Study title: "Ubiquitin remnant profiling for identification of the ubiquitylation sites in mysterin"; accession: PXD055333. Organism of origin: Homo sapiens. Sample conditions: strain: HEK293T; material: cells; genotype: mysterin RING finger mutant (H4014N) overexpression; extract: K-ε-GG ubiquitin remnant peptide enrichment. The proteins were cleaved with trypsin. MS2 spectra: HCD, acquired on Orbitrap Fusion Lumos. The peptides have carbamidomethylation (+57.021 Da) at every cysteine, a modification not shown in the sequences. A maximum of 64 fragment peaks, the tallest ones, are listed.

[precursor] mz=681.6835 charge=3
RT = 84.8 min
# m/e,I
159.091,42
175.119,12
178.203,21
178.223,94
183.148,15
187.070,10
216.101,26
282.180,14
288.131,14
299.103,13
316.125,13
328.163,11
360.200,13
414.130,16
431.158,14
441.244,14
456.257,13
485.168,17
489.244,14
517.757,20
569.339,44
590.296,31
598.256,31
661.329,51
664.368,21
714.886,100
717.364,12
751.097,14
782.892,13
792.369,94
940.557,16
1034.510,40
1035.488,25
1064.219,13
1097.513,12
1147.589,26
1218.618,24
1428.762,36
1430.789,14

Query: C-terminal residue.
Arginine, R.

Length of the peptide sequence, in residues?
It has 17 residues.

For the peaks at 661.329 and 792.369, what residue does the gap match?
The two peaks differ by 131.040; this matches methionine (M), residue mass 131.040.

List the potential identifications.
{"WEDAIPLALK(gg)MATEQGR": 0.99}

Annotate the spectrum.
y12^2 = 714.89, y7 = 792.37, y6 = 661.33, W immonium = 159.09, y8 = 1034.51, y12 = 1428.76, y5 = 590.30, y9 = 1147.59, y10 = 1218.62, y8^2 = 517.76, internal-AIP = 282.18, b3 = 431.16, a2 = 288.13, y4 = 489.24, y3 = 360.20, y1 = 175.12, internal-DA = 187.07

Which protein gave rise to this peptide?
Leukotriene A-4 hydrolase (LTA4H, P09960), residues 548 to 564.